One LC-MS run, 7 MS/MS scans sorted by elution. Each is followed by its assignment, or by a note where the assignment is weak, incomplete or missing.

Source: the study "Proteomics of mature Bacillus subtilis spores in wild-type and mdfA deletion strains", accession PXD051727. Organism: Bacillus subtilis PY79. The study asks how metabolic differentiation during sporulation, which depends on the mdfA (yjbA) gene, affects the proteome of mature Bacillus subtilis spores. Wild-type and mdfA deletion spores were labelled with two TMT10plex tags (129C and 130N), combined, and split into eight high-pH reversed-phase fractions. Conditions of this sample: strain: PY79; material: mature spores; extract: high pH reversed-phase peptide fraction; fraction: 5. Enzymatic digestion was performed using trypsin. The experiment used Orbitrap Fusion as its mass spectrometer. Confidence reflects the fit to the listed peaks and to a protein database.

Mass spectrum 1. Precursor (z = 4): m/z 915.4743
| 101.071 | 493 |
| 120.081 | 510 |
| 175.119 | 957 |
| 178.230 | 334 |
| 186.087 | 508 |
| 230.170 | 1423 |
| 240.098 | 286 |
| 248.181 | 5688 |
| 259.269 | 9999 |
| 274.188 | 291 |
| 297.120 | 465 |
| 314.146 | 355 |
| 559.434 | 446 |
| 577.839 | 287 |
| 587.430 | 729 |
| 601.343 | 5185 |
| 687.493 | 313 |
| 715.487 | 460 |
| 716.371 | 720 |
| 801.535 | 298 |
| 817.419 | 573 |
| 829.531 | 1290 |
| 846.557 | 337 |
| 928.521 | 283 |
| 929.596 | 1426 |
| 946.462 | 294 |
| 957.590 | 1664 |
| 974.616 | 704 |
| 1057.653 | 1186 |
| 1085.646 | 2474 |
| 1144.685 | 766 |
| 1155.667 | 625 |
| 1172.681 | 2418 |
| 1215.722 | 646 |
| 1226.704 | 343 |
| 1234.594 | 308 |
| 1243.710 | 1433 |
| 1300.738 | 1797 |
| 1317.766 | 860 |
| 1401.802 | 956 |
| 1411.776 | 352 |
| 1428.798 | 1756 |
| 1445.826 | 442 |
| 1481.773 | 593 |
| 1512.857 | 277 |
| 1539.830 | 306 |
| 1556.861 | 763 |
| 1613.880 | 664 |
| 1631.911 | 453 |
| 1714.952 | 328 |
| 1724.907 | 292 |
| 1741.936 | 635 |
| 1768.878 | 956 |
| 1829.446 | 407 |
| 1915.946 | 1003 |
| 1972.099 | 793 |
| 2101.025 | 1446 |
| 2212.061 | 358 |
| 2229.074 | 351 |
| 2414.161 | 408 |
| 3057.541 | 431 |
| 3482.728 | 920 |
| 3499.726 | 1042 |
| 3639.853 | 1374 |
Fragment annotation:
1085.646,b5+
1172.681,b6+
957.590,b4+
2101.025,y17+
1243.710,b7+
929.596,a4+
230.170,intact tag
829.531,b3+
1057.653,a5+
1768.878,y14+
1144.685,a6+
1556.861,b11+
587.430,b1+
1215.722,a7+
1155.667,b6-NH3+
120.081,imm. F
101.071,imm. Q
715.487,b2+
559.434,a1+
2414.161,y21+
314.146,internal QGQ
1226.704,b7-NH3+
687.493,a2+
1234.594,y22-NH3++
1539.830,b11-NH3+
801.535,a3+
577.839,b6-H2O++
Likeliest peptide: (+229.16)-K(+229.16)QNQQSAAGQGQFGTEFASETNAQQVSK(+229.16) via the M+2 peak (long shot, 25%); (+229.16)-K(+229.16)QNQQSAAGQGQFGTEFASETN(+0.98)AQQVSK(+229.16) via the M+1 peak (long shot, 25%); (+229.16)-K(+229.16)QNQQSAAGQGQ(+0.98)FGTEFASETNAQQVSK(+229.16) via the M+1 peak (long shot, 15%); (+229.16)-K(+229.16)QNQQSAAGQGQFGTEFASETNAQ(+0.98)QVSK(+229.16) via the M+1 peak (long shot, 10%)
Observed mass: 3657.868 Da (M+2 peak)

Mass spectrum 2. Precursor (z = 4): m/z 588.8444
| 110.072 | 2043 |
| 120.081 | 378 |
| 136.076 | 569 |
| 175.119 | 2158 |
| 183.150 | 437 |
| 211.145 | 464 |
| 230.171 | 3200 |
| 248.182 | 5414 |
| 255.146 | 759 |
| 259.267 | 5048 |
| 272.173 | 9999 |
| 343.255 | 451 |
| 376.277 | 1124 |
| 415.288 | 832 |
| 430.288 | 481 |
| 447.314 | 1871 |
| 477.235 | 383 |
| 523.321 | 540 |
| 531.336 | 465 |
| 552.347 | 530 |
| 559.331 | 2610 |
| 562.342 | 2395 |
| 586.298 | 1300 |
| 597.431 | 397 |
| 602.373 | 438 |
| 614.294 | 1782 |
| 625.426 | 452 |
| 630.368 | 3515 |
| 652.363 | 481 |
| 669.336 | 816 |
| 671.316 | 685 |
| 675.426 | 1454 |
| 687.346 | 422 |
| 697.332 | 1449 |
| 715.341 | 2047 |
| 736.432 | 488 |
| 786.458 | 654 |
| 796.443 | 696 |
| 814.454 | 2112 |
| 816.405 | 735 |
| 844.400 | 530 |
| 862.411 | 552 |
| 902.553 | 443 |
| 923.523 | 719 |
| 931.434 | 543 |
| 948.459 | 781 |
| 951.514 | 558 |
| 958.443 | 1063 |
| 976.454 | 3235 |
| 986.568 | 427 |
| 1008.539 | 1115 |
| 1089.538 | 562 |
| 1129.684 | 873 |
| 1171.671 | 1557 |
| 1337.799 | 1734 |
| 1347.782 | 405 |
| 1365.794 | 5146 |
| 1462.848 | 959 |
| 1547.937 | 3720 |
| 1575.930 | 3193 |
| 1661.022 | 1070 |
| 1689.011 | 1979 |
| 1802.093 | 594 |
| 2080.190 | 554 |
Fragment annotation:
272.173,y2+
1365.794,b9+
1547.937,a11+
630.368,b4+
230.171,intact tag
1575.930,b11+
559.331,b3+
175.119,y1+
814.454,b6+
110.072,imm. H
1689.011,b12+
1337.799,a9+
1008.539,b8+
1661.022,a12+
1462.848,b10+
415.288,internal GK(+229.16)
255.146,y2-NH3+
923.523,a7+
796.443,b6-H2O+
786.458,a6+
1802.093,b13+
136.076,imm. Y
951.514,b7+
2080.190,b15+
552.347,internal HGK(+229.16)
736.432,internal PSHGK(+229.16)
430.288,b2+
531.336,a3+
211.145,internal PI
625.426,internal GK(+229.16)PI
343.255,b1+
602.373,a4+
183.150,internal PI-CO
986.568,y8+
1347.782,b9-H2O+
Likeliest peptide: (+229.16)-LSEAPSHGK(+229.16)PIILYDPR via the M+1 peak (near certain, 99%)
Protein: Sporulation initiation inhibitor protein Soj (soj, P37522)
Position in protein: 219-235
Observed mass: 2351.348 Da (M+1 peak)

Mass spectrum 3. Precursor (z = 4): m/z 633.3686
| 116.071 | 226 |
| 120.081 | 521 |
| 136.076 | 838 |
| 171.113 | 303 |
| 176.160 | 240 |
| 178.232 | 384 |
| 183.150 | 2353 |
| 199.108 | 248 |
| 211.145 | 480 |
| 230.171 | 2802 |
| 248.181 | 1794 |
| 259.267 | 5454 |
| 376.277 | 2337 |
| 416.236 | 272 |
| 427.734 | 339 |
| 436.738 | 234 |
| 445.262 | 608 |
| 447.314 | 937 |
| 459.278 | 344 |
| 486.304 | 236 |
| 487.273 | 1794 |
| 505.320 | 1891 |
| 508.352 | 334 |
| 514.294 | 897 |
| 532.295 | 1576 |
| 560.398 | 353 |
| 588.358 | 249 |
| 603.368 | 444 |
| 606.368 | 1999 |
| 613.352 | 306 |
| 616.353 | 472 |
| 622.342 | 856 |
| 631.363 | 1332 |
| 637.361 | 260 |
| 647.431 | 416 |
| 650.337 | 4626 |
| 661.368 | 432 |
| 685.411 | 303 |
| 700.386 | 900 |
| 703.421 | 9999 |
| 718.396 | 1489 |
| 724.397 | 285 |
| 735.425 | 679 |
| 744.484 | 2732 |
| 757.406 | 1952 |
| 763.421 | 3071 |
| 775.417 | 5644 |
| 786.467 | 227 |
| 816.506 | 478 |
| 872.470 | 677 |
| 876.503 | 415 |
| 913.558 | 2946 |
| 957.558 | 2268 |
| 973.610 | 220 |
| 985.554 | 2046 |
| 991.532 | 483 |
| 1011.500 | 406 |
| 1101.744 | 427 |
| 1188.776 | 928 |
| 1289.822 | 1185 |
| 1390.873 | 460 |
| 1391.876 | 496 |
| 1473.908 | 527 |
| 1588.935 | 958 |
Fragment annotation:
650.337,b4+
763.421,b5+
230.171,intact tag
744.484,y5+
376.277,y1+
487.273,b3+
1289.822,y8+
1588.935,y11-CH4SO+
447.314,y2+
1188.776,y7+
622.342,a4+
136.076,imm. Y
735.425,a5+
1473.908,y10-CH4SO+
1391.876,y9+ iso1
991.532,b7+
1390.873,y9+
1101.744,y6+
647.431,y4+
876.503,b6+
560.398,y3+
459.278,a3+
416.236,b2+
Likeliest peptide: (+229.16)-EGAYLIDM(+15.99)TTSK(+229.16)PSLAK(+229.16) via the M+2 peak (very likely, 90%)
Protein: Uncharacterized oxidoreductase YkwC (ykwC, O34948)
Position in protein: 88-104
Observed mass: 2529.445 Da (M+2 peak)

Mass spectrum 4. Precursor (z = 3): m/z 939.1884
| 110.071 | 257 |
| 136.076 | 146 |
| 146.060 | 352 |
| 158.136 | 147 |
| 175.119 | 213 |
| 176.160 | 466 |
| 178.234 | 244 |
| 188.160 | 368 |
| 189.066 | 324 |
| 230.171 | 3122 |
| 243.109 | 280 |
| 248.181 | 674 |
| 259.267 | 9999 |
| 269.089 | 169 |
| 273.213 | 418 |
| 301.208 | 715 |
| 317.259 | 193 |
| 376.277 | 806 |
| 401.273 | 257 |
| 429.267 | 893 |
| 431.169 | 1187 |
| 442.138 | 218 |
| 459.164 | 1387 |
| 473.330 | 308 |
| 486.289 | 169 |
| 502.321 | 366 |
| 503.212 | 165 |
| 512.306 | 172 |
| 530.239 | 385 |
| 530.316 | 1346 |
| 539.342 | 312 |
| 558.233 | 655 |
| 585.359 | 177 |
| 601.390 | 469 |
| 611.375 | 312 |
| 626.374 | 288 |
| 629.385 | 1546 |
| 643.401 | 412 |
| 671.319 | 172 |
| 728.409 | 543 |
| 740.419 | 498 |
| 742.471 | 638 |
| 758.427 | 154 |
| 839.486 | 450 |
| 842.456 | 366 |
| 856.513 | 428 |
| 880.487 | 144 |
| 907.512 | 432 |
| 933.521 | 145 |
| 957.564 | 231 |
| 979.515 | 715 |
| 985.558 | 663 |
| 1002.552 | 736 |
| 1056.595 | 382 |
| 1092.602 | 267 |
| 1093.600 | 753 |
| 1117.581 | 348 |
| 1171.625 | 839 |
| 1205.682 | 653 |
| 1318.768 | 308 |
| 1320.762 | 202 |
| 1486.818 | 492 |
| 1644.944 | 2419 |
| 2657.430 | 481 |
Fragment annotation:
230.171,intact tag
1644.944,y10+
629.385,b4+
530.316,b3+
429.267,b2+
1171.625,b9+
376.277,y1+
1002.552,y6+
301.208,b1+
985.558,b7+
742.471,b5+
740.419,y4+
601.390,a4+
839.486,y5+
907.512,b13++
856.513,b6+
273.213,a1+
643.401,internal N(+0.98)GLK(+229.16)
1056.595,b8+
502.321,a3+
1117.581,y7+
611.375,b4-H2O+
539.342,y2+
626.374,y3+
401.273,a2+
957.564,a7+
512.306,b3-H2O+
136.076,imm. Y
933.521,prec-NH3+++
880.487,y11++
Likeliest peptide: (+229.16)-AQTVINEAN(+0.98)GLK(+229.16)DYVNSYK(+229.16) (near certain, 99%)
Protein: Peptide chain release factor 2 (prfB, P28367)
Position in protein: 52-70
Observed mass: 2814.543 Da

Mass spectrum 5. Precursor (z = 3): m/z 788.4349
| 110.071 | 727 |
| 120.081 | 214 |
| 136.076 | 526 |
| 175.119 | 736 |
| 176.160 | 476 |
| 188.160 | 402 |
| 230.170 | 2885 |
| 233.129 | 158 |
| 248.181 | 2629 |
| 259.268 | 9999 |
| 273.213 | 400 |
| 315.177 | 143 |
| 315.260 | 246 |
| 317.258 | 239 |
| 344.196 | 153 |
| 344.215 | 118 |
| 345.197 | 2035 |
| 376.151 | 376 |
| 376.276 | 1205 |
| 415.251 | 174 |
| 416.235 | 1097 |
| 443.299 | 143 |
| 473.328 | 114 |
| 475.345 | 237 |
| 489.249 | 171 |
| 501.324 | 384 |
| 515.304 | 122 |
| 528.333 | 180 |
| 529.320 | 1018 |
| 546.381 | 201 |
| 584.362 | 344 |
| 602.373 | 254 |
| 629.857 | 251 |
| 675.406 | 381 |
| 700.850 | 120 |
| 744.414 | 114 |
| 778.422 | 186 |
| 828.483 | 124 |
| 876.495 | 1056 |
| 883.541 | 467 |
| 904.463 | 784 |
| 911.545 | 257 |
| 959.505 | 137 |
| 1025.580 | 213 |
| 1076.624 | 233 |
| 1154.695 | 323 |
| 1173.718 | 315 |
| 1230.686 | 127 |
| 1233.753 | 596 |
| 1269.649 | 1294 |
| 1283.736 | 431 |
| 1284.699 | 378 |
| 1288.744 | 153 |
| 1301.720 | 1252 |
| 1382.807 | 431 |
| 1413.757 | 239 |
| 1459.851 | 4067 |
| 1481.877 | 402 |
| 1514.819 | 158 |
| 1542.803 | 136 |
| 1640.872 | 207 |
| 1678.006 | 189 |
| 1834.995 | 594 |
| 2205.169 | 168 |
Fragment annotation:
1459.851,y11+
230.170,intact tag
345.197,b1+
416.235,b2+
876.495,y8+
529.320,b3+
904.463,b6+
175.119,y1+
1233.753,y9+
1834.995,y14+
136.076,imm. Y
501.324,a3+
376.151,internal PYD
584.362,internal PEK(+229.16)
120.081,imm. F
344.196,internal PFV
959.505,internal PYDPEK(+229.16)
828.483,internal PEK(+229.16)PF
744.414,b9++
Likeliest peptide: (+229.16)-N(+0.98)AIPYDPEK(+229.16)PFVTSGIR (likely, 75%)
Observed mass: 2362.283 Da

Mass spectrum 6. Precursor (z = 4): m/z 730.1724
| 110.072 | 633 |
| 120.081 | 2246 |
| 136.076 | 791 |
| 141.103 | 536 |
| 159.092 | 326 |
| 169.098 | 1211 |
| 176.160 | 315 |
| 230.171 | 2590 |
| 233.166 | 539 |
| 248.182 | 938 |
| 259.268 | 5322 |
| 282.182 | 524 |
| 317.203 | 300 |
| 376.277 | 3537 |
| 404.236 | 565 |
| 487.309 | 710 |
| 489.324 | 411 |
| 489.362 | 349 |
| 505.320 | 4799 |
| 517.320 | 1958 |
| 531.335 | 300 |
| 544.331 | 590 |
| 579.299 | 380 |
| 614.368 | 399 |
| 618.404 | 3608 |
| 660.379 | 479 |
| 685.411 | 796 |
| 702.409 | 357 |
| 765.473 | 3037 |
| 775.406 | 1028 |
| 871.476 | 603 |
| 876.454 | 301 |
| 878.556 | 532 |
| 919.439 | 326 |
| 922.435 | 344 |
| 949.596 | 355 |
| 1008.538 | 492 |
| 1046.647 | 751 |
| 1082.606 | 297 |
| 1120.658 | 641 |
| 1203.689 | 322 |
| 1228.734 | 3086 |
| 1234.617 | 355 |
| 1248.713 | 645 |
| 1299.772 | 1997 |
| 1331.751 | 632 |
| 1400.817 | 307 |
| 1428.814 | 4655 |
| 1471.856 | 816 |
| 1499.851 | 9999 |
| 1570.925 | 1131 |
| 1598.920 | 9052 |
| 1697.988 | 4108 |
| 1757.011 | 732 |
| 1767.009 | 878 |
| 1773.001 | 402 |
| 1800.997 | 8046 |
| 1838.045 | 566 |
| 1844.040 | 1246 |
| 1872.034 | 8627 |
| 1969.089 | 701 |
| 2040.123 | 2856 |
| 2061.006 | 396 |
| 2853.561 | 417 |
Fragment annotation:
1499.851,b11+
1598.920,b12+
1872.034,b15+
1800.997,b14+
505.320,y2+
1428.814,b10+
1697.988,b13+
618.404,y3+
376.277,y1+
1228.734,b8+
765.473,y4+
2040.123,b17+
230.171,intact tag
120.081,imm. F
1299.772,b9+
517.320,b3+
1844.040,a15+
169.098,internal PA
1570.925,a12+
1471.856,y12-H2O+
685.411,b5+
1046.647,y7+
487.309,y2-H2O+
1969.089,b16+
1248.713,y20-H2O++
871.476,b7+
544.331,internal ADK(+229.16)
404.236,b2+
141.103,internal PA-CO
878.556,y5+
282.182,internal IPA
660.379,y10++
489.324,a3+
1773.001,a14+
614.368,b4+
949.596,y6+
1400.817,y11-H2O+
317.203,b1+
Likeliest peptide: (+229.16)-SSIPAADK(+229.16)AEAVVCAPALFLEK(+229.16) (near certain, 99%)
Protein: Triosephosphate isomerase (tpiA, P27876)
Position in protein: 28-49
Observed mass: 2916.660 Da

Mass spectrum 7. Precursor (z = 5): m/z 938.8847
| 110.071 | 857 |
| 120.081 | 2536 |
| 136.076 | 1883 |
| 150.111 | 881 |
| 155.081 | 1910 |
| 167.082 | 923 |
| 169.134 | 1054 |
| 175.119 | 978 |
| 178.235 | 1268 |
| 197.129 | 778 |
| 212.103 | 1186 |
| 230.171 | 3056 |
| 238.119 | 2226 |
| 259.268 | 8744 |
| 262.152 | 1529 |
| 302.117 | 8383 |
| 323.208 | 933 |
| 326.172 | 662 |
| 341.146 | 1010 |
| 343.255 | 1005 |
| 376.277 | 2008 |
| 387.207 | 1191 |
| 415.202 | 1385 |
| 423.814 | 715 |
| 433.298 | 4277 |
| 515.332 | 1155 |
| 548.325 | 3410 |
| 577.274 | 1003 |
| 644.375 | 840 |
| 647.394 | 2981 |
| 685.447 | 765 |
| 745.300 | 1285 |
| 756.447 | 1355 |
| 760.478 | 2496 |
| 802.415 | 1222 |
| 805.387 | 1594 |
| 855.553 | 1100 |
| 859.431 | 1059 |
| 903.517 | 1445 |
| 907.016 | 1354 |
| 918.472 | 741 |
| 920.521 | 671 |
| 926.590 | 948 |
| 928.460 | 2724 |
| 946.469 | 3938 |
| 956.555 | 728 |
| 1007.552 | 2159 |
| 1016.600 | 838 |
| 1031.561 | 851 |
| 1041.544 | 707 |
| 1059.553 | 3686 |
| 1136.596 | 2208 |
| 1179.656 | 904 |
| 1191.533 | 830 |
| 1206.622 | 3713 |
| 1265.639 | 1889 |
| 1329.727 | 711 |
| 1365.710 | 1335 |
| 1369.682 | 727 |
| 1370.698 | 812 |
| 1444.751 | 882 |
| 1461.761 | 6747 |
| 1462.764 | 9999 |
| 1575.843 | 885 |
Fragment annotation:
433.298,y2+
946.469,b7+
1206.622,b9+
1059.553,b8+
548.325,y3+
230.171,intact tag
647.394,y4+
928.460,b7-H2O+
120.081,imm. F
760.478,y5+
1007.552,y17-H2O++
376.277,y1+
136.076,imm. Y
802.415,b5+
859.431,b6+
341.146,internal PEN
1031.561,a8+
918.472,a7+
1369.682,b10+
1041.544,b8-H2O+
Likeliest peptide: (+229.16)-TINEDGSLFYPSAPENPSPSLPNPSIVPAFC(+57.02)GETILVN(+0.98)GK(+229.16) via the M+2 peak (very likely, 90%)
Protein: Laccase (cotA, P07788)
Position in protein: 199-238
Observed mass: 4689.387 Da (M+2 peak)